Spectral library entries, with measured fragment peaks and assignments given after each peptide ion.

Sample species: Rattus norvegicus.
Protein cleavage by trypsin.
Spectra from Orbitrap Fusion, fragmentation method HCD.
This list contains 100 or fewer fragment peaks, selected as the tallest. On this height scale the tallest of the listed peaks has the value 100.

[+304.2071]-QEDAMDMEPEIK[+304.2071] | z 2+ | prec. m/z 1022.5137
138.055 [9]
156.113 [4]
157.936 [5]
173.149 [5]
173.501 [57]
175.087 [4]
175.119 [22]
178.714 [4]
179.170 [4]
187.032 [4]
199.108 [6]
204.086 [13]
227.103 [12]
230.170 [53]
232.177 [12]
233.180 [23]
251.204 [5]
254.734 [4]
274.119 [13]
288.203 [71]
290.322 [6]
305.215 [31] intact tag
316.172 [4]
322.240 [9]
323.225 [5]
340.187 [5] internal PEI
348.256 [10]
350.637 [4]
376.251 [21]
379.011 [4]
388.288 [11]
405.278 [10] a1+
418.298 [8]
420.241 [9]
432.256 [18]
433.273 [34] b1+
434.258 [5]
451.320 [90] y1+
451.730 [7]
459.755 [14]
475.321 [11]
486.292 [6]
491.278 [17]
516.776 [8]
517.276 [9] y6-NH3++
542.383 [5]
558.296 [11]
561.337 [8]
561.628 [4]
562.314 [15] b2+
564.403 [30] y2+
567.300 [15]
588.310 [9]
599.814 [16]
608.819 [24]
631.330 [6]
639.340 [5]
644.337 [19]
653.342 [9]
660.249 [4]
675.880 [65]
677.342 [48] b3+
693.446 [6] y3+
703.703 [4]
732.432 [7]
736.396 [7]
748.378 [22] b4+
750.393 [6]
770.101 [5]
790.499 [100] y4+
831.474 [5]
851.423 [5] a5+
876.041 [5]
879.419 [12] b5+
909.768 [5]
918.503 [9]
919.543 [5] y5+
929.475 [5]
931.523 [9]
944.806 [5]
977.504 [6]
994.446 [68] b6+
1014.008 [6] p-NH3++
1050.581 [11] y6+
1067.518 [6]
1125.488 [21] b7+
1195.633 [8]
1196.635 [9]
1226.537 [12] a8+
1236.513 [6] b8-H2O+
1254.529 [48] b8+
1350.750 [12]
1367.688 [10] y9+
1553.745 [10]
1820.866 [6]
1865.869 [6]
1883.885 [17]
1886.881 [7]
1887.892 [9]
1888.898 [18]
Certainty: 99%

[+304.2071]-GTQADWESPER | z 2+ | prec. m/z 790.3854
157.097 [3] internal SP-CO
157.108 [2] y1-H2O+
158.092 [5] y1-NH3+
159.092 [13] imm. W
173.498 [2]
175.119 [46] y1+
179.170 [2]
185.092 [3] internal SP
199.108 [5] internal PE-CO
226.119 [2]
227.103 [10] internal PE
230.170 [13]
232.177 [3]
233.180 [5]
244.129 [5]
269.124 [4]
287.135 [5] y2-NH3+
287.169 [2]
296.124 [2] internal ESP-H2O
304.162 [2] y2+
305.214 [6] intact tag
314.135 [3] internal ESP
314.146 [1]
315.130 [2] internal QAD
316.129 [2] internal WE
334.241 [2] a1+
341.182 [5]
348.256 [1]
362.236 [10] b1+
364.252 [3]
366.177 [4]
384.188 [32] y3-NH3+
401.214 [19] y3+
414.177 [1]
416.178 [1] internal TQAD
419.257 [1]
428.214 [2]
433.273 [2]
435.289 [3] a2+
453.209 [4]
454.193 [2]
456.189 [1]
458.236 [3]
463.283 [8] b2+
470.236 [3] y4-H2O+
471.220 [13] y4-NH3+
480.311 [2]
488.246 [60] y4+
562.315 [4]
563.347 [2] a3+
573.331 [2] b3-H2O+
591.342 [10] b3+
617.288 [5] y5+
622.287 [2]
634.384 [2] a4+
662.379 [7] b4+
705.421 [1]
741.386 [2]
747.435 [1]
773.357 [2]
775.382 [2]
777.406 [42] b5+
781.382 [4] p-H2O++
785.356 [2] y6-H2O+
786.342 [3] y6-NH3+
803.368 [100] y6+
883.359 [1]
901.369 [2] y7-NH3+
918.395 [6] y7+
935.490 [2] a6+
963.482 [5] b6+
989.432 [4] y8+
1064.533 [2] a7+
1092.528 [8] b7+
1100.467 [1] y9-NH3+
1117.490 [3] y9+
1151.561 [2] a8+
1161.550 [2] b8-H2O+
1179.560 [4] b8+
1218.538 [3] y10+
1275.559 [4]
1332.583 [2]
1347.597 [2]
1350.604 [6]
1380.628 [2]
1400.620 [2]
1401.609 [7]
1404.620 [4]
1405.627 [6]
1406.627 [6]
1407.626 [8]
1418.630 [27]
1419.631 [39]
1422.642 [29]
1423.645 [30]
1424.648 [39]
1447.626 [2]
1449.634 [2]
1451.641 [2]
1453.646 [1]
Certainty: 99%

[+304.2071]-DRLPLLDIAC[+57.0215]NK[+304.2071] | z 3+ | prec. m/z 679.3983
173.501 [6]
175.119 [4]
179.170 [2]
183.149 [4] internal LP-CO
201.123 [4] internal LD-CO
211.144 [3] internal LP
215.049 [2]
229.118 [3] internal LD
230.170 [13]
232.075 [3] internal AC[+57.0215]
233.180 [8]
253.093 [2]
271.175 [9]
288.675 [12] b2++
290.184 [2]
298.696 [4]
299.685 [3]
305.214 [15] intact tag
306.159 [5]
312.693 [10]
321.698 [9]
331.219 [2]
336.703 [2] b3-NH3++
354.687 [2] y3-NH3++
355.237 [6]
363.200 [3] y3++
376.288 [2]
378.240 [2]
385.230 [6] b4-NH3++
388.288 [11]
404.283 [11]
420.241 [9] b1+
435.202 [4]
436.288 [7]
439.255 [7] internal PLLD
450.285 [6] b5++
451.320 [19] y1+
492.830 [5]
506.827 [6] b6++
515.341 [3]
528.349 [6]
534.321 [2]
541.342 [3]
548.337 [3] y2-NH3+
559.316 [5] b2-NH3+
563.840 [3]
564.341 [100] b7++
565.363 [18] y2+
576.342 [7] b2+
606.885 [2]
620.883 [10] b8++
642.403 [2]
644.405 [2]
656.401 [12] b9++
661.431 [3] a3+
672.400 [20] b3-NH3+
689.426 [3] b3+
708.440 [3]
722.419 [4] y10-NH3++
725.393 [18] y3+
736.416 [3] b10++
793.438 [2] b11++
793.932 [5]
796.431 [16] y4+
802.443 [3]
808.978 [4] y11++
823.344 [2]
866.491 [3]
871.568 [3] a5+
882.536 [5] b5-NH3+
899.563 [3] b5+
904.013 [3]
909.515 [14] y5+
929.516 [3]
930.015 [5]
931.520 [3]
938.027 [14]
938.527 [21]
940.032 [20]
966.538 [5]
967.537 [7]
969.548 [5]
970.549 [8]
984.652 [3] a6+
1012.649 [2] b6+
1024.541 [4] y6+
1055.689 [2]
1110.648 [6] b7-NH3+
1127.674 [30] b7+
1240.759 [4] b8+
1283.800 [6] a9+
1311.796 [5] b9+
1585.868 [3] b11+
1603.882 [3]
1713.913 [5]
1715.907 [5]
1719.928 [4]
1721.931 [7]
1725.952 [3]
1727.947 [3]
Certainty: 99%

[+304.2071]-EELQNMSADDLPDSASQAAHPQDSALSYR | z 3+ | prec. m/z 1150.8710
138.055 [3]
159.076 [4] internal SA
173.498 [6]
173.503 [3]
175.119 [13] y1+
181.108 [3] internal AH-CO
209.103 [3] internal AH
213.087 [6] internal PD
216.098 [2] internal SQ
226.118 [3] internal PQ
230.170 [6]
233.180 [2]
235.119 [4] internal HP
243.109 [2] internal QN
246.091 [3] internal NM
274.103 [3] internal SAD
280.140 [2] internal AAH
282.108 [5] internal PDS-H2O
287.135 [3] internal ASQ
300.119 [10] internal PDS
302.098 [3] internal ADD
305.214 [5] intact tag
321.155 [2] y2-NH3+
325.151 [3]
338.182 [5] y2+
338.695 [6]
341.145 [6] internal PQD
353.145 [6]
369.224 [3]
371.156 [5] internal PDSA
389.130 [7] internal SADD
402.725 [6]
406.262 [4] a1+
408.187 [2] y3-NH3+
420.241 [5]
425.214 [7] y3+
434.257 [18] b1+
440.177 [4]
451.319 [2]
457.204 [3]
458.188 [3] internal PDSAS
459.746 [19]
475.215 [4]
499.215 [3] internal PQDSA
518.756 [7] y9++
525.266 [6]
535.305 [4] a2+
538.298 [4] y4+
551.264 [3]
559.776 [3]
560.271 [4]
563.299 [27] b2+
568.782 [4]
578.280 [7] y10-H2O++
586.247 [4] internal PDSASQ
587.285 [6] y10++
609.335 [4] y5+
612.298 [2] internal PQDSAL
639.272 [3]
648.388 [4] a3+
653.301 [3]
657.283 [3]
658.372 [3] b3-H2O+
676.383 [26] b3+
693.411 [2]
696.367 [38] y6+
710.319 [3]
710.816 [4]
728.322 [3]
765.867 [3] y14++
766.367 [3] y14++ M+1
776.447 [4] a4+
804.441 [28] b4+
808.452 [2]
811.394 [8] y7+
837.384 [3]
844.902 [6] y16++
865.379 [4]
890.490 [3] a5+
918.484 [22] b5+
939.452 [5] y8+
950.941 [7] y18++
951.443 [10] y18++ M+1
969.616 [3]
1007.486 [3] y19++
1019.484 [3] y9-NH3+
1021.530 [3] a6+
1036.504 [100] y9+
1049.524 [14] b6+
1103.128 [23]
1136.555 [5] b7+
1173.563 [17] y10+
1207.591 [4] b8+
1244.600 [12] y11+
1315.638 [6] y12+
1322.621 [3] b9+
1437.646 [15] b10+
1530.727 [4] y14+
1550.732 [9] b11+
1900.875 [4] y18+
Certainty: 99%